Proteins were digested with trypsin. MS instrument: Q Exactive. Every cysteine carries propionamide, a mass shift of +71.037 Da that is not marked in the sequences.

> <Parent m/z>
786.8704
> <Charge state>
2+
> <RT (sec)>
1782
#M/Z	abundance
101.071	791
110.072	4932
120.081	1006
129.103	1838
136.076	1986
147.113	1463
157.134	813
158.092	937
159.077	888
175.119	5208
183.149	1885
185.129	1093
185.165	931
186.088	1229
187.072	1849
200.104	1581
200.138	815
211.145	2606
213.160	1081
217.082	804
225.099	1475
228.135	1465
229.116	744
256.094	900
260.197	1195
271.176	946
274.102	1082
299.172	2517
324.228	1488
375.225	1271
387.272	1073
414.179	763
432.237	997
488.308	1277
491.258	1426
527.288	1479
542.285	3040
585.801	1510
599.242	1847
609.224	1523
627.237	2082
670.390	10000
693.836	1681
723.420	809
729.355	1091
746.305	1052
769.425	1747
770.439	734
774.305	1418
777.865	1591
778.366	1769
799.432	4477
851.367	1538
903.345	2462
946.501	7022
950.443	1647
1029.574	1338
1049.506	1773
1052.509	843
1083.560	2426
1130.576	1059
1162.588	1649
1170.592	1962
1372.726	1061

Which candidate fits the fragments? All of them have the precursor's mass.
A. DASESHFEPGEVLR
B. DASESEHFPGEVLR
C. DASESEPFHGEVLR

Option A. The matched b and y ions number 16 for A, 12 for B and 10 for C.

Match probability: 99%
Annotation:
110.072: imm. H
120.081: imm. F
158.092: y1-NH3
159.077: a2
175.119: y1
185.165: VL-CO internal
187.072: b2
213.160: VL internal
217.082: SE internal
225.099: SH internal
229.116: EV internal
256.094: b3-H2O
271.176: y2-NH3
274.102: b3
387.272: y3
414.179: HFE internal
542.285: y9++
585.801: y10++
599.242: a6
609.224: b6-H2O
627.237: b6
670.390: y6
693.836: y12++
729.355: y13++
774.305: b7
777.865: p-H2O++
778.366: p-H2O++ M+1
799.432: y7
903.345: b8
946.501: y8
1083.560: y9
1170.592: y10